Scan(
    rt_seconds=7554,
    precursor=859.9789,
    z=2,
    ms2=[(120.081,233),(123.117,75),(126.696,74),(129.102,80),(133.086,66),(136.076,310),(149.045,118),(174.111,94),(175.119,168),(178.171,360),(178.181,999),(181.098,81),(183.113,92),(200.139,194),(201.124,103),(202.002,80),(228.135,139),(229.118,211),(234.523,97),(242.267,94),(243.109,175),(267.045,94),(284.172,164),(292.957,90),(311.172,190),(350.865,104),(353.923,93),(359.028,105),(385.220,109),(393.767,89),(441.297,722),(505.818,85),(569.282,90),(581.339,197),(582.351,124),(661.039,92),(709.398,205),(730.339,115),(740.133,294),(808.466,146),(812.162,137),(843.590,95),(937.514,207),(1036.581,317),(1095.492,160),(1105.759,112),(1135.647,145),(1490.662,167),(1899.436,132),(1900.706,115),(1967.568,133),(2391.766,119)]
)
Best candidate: EVINQVVEVGAPVTHK
Confidence: 99%
Molecular formula: C76H127N21O24
Precursor mass error: +4.0 ppm
Explained intensity: 23%
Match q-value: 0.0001
Order not fixed by the main ion series: E1-V2, I3-Q5, G10-A11, P12-V13, H15-K16
What each peak is: 284.172 y2+ | 385.220 y3+ | 581.339 y5+ | 709.398 y7+ | 808.466 y8+ | 937.514 y9+ | 1036.581 y10+ | 1135.647 y11+ | 229.118 b2+ | 129.102 y1-H2O+ | 201.124 a2+ | 228.135 internal VGA

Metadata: The digestion used trypsin. Acquired on Orbitrap Fusion Lumos with HCD.